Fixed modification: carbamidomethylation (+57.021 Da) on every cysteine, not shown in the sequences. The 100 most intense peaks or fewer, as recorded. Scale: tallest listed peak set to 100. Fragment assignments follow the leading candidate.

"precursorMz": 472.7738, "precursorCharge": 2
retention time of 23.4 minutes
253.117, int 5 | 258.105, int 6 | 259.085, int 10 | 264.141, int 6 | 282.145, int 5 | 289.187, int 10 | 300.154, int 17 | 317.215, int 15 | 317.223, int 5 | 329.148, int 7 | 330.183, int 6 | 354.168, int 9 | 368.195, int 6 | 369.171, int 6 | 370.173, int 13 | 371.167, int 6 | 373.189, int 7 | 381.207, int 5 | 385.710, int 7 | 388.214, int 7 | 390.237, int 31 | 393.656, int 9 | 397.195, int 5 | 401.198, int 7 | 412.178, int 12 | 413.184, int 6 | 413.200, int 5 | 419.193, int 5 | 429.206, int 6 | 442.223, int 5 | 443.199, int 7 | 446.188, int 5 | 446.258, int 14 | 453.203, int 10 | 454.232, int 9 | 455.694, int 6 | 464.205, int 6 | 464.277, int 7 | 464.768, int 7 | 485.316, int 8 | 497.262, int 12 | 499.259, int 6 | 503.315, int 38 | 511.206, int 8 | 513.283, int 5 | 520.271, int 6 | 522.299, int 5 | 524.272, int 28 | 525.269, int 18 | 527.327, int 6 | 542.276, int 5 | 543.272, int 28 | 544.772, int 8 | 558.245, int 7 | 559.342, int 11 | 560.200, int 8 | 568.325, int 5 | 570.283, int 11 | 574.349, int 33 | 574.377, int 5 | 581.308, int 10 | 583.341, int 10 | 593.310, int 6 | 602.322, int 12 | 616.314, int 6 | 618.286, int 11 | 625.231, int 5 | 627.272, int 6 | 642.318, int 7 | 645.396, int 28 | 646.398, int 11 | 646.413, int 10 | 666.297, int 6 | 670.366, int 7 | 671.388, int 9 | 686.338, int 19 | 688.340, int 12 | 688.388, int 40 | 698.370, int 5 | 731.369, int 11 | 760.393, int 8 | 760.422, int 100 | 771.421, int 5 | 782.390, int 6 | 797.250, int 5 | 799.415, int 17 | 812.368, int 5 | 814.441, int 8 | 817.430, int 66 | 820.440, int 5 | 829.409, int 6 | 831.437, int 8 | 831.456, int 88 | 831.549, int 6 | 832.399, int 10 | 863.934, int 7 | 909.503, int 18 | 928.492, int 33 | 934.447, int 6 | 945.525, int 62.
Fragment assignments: [(282.145, "b3-H2O"), (289.187, "y3"), (300.154, "b3"), (329.148, "internal ADAA"), (390.237, "y4"), (442.223, "b5"), (485.316, "y5-H2O"), (503.315, "y5"), (574.349, "y6"), (645.396, "y7"), (646.398, "y7 13C"), (760.422, "y8"), (814.441, "y9-NH3"), (831.456, "y9")]
Peptide call: LADAALTAAK - 99%
Theoretical neutral mass: 943.5338 Da | Precursor error: -0.8 ppm | Share of listed intensity explained: 30% | Bonds covered: 7 of 9 | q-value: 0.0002 | Protein match: Zinc metalloprotease (CCNA_02914, A0A0H3CAA6) | Order not fixed by the main ion series: A8-K10

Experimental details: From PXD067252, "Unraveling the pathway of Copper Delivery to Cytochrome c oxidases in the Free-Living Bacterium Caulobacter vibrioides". The sample material stems from Caulobacter vibrioides NA1000. Conditions of this sample: strain: NA1000; material: whole cells. The protease here was trypsin. The peptides were measured on timsTOF Pro.